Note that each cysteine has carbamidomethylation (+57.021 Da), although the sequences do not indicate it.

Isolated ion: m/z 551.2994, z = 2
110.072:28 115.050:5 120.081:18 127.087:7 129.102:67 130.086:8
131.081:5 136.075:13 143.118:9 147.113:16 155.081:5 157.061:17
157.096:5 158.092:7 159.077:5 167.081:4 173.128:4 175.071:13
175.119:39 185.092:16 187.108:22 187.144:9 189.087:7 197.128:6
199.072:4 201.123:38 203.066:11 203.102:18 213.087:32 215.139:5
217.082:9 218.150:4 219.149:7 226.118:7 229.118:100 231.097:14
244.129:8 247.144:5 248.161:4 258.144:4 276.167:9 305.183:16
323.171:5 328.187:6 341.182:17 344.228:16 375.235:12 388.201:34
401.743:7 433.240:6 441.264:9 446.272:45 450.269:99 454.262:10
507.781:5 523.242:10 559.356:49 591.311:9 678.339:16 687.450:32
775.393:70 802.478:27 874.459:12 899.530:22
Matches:
  SDPDKLATVR | very strong
PTMs: none
Elemental formula: C46H80N14O17
Error: +1.5 ppm
Bonds covered: 8 of 9
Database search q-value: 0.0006
Protein match: Tryptophan--tRNA ligase, mitochondrial (WARS2, Q9UGM6)
Location: 230-239
Organism: Homo sapiens
Measured neutral mass: 1100.584 Da
Residues whose order the peaks leave open: T8-V9
Fragment ions: y8 2+ at 450.269 | y5 at 559.356 | y4 at 446.272 | y1 at 175.119 | y6 at 687.450 | y7 at 802.478 | y8 at 899.530 | internal PDK at 341.182 | y6 2+ at 344.228 | a2 at 175.071 | y3 at 375.235 | b2 at 203.066 | y8-H2O 2+ at 441.264 | y7 2+ at 401.743 | y1-NH3 at 158.092 | y9 2+ at 507.781

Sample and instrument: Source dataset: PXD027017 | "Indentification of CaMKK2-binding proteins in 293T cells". Origin (species): Homo sapiens. The peptides come from proteins digested with trypsin. The peptide ions were fragmented by HCD; the mass spectrometer was Q Exactive.